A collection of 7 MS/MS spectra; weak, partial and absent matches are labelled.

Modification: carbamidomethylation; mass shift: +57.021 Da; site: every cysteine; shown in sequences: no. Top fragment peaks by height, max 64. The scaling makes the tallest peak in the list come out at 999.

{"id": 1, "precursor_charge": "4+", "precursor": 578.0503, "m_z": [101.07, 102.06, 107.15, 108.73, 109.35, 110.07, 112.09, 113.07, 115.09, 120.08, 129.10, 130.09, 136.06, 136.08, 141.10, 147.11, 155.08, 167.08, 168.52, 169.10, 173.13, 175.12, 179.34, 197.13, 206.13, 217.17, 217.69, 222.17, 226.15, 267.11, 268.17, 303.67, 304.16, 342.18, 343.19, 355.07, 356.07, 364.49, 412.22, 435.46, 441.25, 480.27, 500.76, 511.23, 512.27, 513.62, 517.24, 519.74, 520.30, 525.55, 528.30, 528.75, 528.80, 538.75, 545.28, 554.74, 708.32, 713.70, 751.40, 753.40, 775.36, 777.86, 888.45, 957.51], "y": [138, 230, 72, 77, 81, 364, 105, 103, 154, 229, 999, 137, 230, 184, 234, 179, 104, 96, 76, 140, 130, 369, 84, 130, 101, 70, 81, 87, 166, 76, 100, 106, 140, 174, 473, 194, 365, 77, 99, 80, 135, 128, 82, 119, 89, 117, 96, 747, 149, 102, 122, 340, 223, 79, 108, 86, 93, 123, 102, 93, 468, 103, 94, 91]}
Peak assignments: none made
Possible sequences: no peptide assigned

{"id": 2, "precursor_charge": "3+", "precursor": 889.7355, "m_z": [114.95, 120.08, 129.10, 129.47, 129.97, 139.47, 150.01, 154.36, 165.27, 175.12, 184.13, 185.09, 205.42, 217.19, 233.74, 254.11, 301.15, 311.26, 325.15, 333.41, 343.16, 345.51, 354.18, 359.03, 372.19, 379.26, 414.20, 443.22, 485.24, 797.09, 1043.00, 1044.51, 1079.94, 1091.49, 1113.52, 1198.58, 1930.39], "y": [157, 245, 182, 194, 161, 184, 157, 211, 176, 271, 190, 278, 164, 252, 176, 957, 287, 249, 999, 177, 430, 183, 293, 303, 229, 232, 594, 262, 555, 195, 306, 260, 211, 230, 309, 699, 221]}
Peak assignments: none made
Possible sequences: unidentified

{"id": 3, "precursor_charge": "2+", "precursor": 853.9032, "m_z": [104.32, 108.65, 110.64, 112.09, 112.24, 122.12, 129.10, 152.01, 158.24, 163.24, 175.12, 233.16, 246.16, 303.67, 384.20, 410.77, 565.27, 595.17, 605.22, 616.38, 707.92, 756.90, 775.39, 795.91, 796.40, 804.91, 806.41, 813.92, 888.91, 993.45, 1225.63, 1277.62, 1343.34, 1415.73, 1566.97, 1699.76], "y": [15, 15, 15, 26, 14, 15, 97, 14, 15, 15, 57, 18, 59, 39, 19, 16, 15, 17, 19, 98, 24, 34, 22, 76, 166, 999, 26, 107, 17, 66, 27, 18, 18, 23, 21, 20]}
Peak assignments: none made
Possible sequences: no confident match

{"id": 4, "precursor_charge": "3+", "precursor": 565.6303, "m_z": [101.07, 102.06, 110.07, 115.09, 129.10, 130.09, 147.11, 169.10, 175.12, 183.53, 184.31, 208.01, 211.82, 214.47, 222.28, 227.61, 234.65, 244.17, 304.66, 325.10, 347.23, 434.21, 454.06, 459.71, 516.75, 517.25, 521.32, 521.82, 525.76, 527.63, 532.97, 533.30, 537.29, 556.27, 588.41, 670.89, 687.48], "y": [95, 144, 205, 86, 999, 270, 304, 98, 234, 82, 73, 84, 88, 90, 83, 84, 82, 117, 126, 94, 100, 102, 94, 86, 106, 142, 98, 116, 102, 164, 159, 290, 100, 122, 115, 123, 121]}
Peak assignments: none made
Possible sequences: not identified

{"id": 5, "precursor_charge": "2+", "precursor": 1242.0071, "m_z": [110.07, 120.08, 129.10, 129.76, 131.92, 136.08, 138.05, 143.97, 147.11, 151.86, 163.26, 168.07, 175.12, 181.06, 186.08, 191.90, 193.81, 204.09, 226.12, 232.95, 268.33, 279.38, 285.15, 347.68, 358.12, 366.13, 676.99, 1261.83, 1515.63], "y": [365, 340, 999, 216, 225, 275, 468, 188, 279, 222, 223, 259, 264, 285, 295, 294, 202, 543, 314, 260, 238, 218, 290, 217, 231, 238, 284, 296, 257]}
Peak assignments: none made
Possible sequences: none found

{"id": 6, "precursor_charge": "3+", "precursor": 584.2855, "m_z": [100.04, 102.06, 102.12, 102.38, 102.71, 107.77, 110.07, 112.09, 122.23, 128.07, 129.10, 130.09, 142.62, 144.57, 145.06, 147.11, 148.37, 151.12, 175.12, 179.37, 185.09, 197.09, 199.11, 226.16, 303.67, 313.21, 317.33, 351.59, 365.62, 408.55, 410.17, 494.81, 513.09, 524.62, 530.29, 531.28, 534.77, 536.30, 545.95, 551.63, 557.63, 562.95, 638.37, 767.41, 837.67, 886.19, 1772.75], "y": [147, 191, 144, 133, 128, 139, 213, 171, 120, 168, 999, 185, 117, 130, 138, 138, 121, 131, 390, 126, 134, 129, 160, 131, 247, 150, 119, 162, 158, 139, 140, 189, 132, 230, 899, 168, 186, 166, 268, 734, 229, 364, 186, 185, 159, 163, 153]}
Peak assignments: none made
Possible sequences: no peptide assigned

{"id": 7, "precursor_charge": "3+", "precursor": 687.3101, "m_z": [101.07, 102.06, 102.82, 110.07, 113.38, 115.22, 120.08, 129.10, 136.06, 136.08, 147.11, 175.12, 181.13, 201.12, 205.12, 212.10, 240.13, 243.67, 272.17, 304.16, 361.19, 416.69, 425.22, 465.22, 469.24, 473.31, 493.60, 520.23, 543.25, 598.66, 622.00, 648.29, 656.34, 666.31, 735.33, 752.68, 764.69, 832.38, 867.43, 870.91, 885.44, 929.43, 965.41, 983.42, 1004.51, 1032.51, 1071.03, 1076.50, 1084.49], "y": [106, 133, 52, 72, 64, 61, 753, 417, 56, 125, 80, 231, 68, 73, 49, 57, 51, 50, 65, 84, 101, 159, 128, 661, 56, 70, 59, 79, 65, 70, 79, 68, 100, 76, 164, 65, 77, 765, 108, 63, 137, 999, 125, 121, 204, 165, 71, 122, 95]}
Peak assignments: none made
Possible sequences: no peptide assigned

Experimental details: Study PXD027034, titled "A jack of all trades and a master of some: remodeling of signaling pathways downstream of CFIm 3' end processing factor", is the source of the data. The sample was obtained from Homo sapiens. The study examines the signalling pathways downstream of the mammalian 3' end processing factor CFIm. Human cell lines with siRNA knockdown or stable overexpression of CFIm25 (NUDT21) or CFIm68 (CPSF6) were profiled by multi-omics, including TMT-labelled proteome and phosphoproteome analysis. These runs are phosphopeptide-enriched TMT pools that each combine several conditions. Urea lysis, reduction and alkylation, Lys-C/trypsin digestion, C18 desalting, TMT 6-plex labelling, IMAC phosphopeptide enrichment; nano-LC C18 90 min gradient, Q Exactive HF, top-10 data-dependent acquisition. Spectra were acquired on Q Exactive HF.